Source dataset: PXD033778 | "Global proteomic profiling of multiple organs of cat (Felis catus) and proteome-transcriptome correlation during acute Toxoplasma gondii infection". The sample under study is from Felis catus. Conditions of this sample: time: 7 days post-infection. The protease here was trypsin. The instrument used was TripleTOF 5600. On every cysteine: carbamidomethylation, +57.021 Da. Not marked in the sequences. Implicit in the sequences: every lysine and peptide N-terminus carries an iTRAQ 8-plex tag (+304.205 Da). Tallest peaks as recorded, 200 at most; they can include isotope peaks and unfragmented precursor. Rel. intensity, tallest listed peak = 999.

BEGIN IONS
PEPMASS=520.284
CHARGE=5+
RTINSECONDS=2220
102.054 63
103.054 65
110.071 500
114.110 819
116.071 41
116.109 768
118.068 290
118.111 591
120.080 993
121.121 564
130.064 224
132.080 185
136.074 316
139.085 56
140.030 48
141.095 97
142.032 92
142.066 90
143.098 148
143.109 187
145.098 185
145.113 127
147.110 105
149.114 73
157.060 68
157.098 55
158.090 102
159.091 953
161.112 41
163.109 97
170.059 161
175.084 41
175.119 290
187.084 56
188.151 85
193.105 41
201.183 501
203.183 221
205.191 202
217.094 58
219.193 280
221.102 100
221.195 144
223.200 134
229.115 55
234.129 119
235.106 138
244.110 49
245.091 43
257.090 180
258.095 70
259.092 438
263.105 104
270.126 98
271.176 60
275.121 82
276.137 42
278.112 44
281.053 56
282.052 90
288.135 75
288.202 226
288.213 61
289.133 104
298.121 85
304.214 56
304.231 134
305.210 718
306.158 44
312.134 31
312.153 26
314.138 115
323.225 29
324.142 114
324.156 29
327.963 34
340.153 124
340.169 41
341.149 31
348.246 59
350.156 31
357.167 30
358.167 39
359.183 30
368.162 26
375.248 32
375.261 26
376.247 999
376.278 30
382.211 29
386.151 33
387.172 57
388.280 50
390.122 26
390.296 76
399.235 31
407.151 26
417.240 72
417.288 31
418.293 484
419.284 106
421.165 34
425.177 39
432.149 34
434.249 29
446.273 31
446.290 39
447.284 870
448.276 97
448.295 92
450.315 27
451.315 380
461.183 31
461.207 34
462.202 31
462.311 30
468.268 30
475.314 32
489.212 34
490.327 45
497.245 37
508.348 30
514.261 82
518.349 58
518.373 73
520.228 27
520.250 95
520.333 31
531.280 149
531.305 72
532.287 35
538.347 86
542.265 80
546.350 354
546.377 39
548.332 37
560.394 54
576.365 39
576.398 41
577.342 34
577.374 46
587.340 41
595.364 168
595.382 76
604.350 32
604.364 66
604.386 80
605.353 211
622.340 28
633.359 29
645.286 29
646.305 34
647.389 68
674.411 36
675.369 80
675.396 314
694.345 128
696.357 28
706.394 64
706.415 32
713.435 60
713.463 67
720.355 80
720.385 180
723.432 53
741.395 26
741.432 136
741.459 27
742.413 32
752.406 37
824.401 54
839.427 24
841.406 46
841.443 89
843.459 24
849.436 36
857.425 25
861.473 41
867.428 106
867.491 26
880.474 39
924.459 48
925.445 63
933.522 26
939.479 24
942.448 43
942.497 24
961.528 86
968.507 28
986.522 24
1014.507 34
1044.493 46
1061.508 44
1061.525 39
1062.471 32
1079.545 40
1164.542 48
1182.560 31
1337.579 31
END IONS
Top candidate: AAVEWFDGKDFQGSK [very high, 99%]
Molecular formula: C98[13C]21H181N28[15N]3O33
Calculated mass: 2596.4054 Da
Explained intensity: 36%
Backbone bonds with an ion: 9 of 14
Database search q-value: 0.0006
Order taken from the database: F6-F11
Peak labels:
ion	m/z
immonium E	102.05
reporter	114.11
reporter	116.11
reporter	118.11
reporter	121.12
immonium W	159.09
intact tag	305.21
a1	348.25
b1	376.25
a2	419.28
b2	447.28
y1	451.32
a3	518.35
y2-H2O	520.33
y2	538.35
b3	546.35
y3	595.36
int(DGK)	605.35
b4	675.40
y4-NH3	706.39
y4	723.43
y14^3+	741.40
b5-H2O	843.46
b5	861.47
y6-NH3	968.51